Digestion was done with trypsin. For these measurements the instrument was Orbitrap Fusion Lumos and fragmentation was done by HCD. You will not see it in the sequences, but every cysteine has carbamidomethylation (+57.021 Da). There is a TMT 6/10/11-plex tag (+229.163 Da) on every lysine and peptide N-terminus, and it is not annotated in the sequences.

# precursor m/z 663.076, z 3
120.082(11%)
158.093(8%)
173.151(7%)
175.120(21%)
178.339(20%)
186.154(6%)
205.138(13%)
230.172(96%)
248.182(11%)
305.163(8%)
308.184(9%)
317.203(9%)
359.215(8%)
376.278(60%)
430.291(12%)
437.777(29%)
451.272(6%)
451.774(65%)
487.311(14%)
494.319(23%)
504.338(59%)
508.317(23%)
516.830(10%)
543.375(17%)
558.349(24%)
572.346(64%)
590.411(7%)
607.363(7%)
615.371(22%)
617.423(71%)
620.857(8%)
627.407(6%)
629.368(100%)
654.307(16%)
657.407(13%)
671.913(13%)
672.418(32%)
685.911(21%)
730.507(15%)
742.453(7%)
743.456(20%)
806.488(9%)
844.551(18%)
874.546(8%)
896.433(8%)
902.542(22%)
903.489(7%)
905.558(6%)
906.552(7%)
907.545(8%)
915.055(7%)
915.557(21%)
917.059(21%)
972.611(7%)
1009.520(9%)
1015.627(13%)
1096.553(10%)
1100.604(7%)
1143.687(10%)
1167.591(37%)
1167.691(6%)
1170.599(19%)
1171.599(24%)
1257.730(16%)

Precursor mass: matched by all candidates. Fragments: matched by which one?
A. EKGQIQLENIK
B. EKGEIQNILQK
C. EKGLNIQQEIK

Choice B, EKGEIQNILQK. Tally of matched b and y ions: 4 for A, 18 for B and 3 for C.

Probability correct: 0.99
What each peak is: {"230.172": "whole tag", "359.215": "b1", "376.278": "y1", "451.774": "b4^2", "487.311": "y2-NH3", "504.338": "y2", "508.317": "b5^2", "572.346": "b6^2", "617.423": "y3", "620.857": "b7-NH3^2", "629.368": "b7^2", "657.407": "precursor-NH3^3", "685.911": "b8^2", "730.507": "y4", "742.453": "b9^2", "806.488": "b10^2", "844.551": "y5", "874.546": "a4", "902.542": "b4", "972.611": "y6", "1015.627": "b5", "1143.687": "b6", "1257.730": "b7"}